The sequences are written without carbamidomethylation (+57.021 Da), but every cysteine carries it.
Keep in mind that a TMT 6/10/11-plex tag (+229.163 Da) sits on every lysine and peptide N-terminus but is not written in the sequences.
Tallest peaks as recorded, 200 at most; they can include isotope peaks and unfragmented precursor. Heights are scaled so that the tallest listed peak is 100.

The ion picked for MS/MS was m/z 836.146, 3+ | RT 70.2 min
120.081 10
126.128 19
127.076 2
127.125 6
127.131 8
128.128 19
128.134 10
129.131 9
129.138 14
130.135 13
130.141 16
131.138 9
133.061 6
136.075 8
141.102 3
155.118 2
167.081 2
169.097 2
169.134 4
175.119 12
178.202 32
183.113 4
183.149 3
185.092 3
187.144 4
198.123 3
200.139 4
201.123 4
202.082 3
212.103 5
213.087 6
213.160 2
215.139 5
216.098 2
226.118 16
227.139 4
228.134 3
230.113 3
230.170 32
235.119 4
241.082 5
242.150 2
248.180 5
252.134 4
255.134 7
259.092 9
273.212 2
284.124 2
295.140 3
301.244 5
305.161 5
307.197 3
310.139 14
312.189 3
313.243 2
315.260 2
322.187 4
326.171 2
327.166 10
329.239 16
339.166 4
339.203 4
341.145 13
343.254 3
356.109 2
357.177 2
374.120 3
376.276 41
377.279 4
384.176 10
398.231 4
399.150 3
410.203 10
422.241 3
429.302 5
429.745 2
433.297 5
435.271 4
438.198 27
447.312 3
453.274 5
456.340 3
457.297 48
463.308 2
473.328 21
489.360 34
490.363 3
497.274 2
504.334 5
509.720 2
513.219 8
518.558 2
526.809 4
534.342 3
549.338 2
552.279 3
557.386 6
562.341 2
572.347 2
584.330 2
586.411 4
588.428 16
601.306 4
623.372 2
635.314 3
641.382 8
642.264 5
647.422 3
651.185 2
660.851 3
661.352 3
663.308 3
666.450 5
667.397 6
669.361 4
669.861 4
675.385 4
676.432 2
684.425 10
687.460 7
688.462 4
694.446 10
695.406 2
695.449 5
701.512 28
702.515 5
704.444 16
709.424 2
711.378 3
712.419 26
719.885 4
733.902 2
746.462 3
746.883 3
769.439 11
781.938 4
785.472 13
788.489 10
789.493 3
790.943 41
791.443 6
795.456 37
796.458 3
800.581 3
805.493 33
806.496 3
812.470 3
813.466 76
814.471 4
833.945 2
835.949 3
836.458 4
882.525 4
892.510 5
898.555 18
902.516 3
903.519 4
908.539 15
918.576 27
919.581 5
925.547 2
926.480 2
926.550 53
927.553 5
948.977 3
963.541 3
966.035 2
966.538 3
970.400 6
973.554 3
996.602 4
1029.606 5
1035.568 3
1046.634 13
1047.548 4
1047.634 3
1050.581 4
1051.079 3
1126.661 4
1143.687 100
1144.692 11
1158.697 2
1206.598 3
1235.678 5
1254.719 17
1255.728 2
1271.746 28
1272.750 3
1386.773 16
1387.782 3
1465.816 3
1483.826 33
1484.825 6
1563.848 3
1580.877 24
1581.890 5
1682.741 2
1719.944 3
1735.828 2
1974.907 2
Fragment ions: 175.12 -> y1 +R; 322.19 -> y2 +F; 435.27 -> y3 +L; 534.34 -> y4 +V; 647.42 -> y5 +L; 704.44 -> y6 +G; 805.49 -> y7 +T; 918.58 -> y8 +I; 1046.63 -> y9 +Q; 1143.69 -> y10 +P; 572.35 -> y10^2; 1271.75 -> y11 +Q; 1386.77 -> y12 +D; 1483.83 -> y13 +P; 1580.88 -> y14 +P; 790.94 -> y14^2; 329.24 -> b1 +V; 457.30 -> b2 +Q; 641.38 -> b4 +PS; 712.42 -> b5 +A; 813.47 -> b6 +T; 926.55 -> b7 +L; 1235.68 -> b10 +PPD; 305.16 -> y2-NH3; 1029.61 -> y9-NH3; 1126.66 -> y10-NH3; 1254.72 -> y11-NH3; 1465.82 -> y13-H2O; 733.90 -> y13-NH3^2; 1563.85 -> y14-NH3; 781.94 -> y14-H2O^2; 623.37 -> b4-H2O; 795.46 -> b6-H2O; 908.54 -> b7-H2O; 301.24 -> a1; 429.30 -> a2; 684.43 -> a5; 785.47 -> a6; 898.56 -> a7; 167.08 -> internal PS-H2O; 185.09 -> internal PS; 187.14 -> internal TL-CO; 198.12 -> internal QP-CO; 213.09 -> internal PD; 213.16 -> internal LV; 215.14 -> internal TL; 226.12 -> internal QP; 242.15 -> internal QI; 310.14 -> internal PPD; 312.19 -> internal TLP; 339.20 -> internal PQI; 341.15 -> internal PDQ; 357.18 -> internal PSAT; 438.20 -> internal PPDQ; 497.27 -> internal PQITG; 663.31 -> internal PPDQPQ; 120.08 -> imm. F; 230.17 -> whole tag; 126.13 -> reporter; 127.13 -> reporter; 127.13 -> reporter; 128.13 -> reporter; 128.13 -> reporter; 129.13 -> reporter; 129.14 -> reporter; 130.14 -> reporter; 130.14 -> reporter; 131.14 -> reporter; 791.44 -> y14^2 13C; 796.46 -> b6-H2O 13C; 806.50 -> y7 13C; 814.47 -> b6 13C; 919.58 -> y8 13C; 927.55 -> b7 13C; 1047.63 -> y9 13C; 1144.69 -> y10 13C; 1255.73 -> y11-NH3 13C; 1272.75 -> y11 13C; 1387.78 -> y12 13C; 1484.83 -> y13 13C; 1581.89 -> y14 13C
Peptide matches:
  VQPSATLPPDQPQITGLVLFR	0.99
Calculated monoisotopic mass: 2505.4158 Da
Explained intensity: 64%
Bond coverage: 19 of 20
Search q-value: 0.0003
Source protein: Extracellular superoxide dismutase [Cu-Zn] (Sod3, O09164)
Protein positions: 79-99
Organism: Mus musculus
Stretches of unproven order: P3-S4

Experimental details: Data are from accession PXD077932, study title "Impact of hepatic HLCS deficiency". Sample from Mus musculus. Conditions of this sample: run type: fraction series; material: liver; genotype: Hlcs floxed; time: 24 h fasted; tmt mix: eGFP-injected control and iCre-injected Hlcs liver knockout; fraction: 9. Proteolysis: trypsin. Peptides were fragmented with HCD and the spectra were recorded on Orbitrap Fusion Lumos.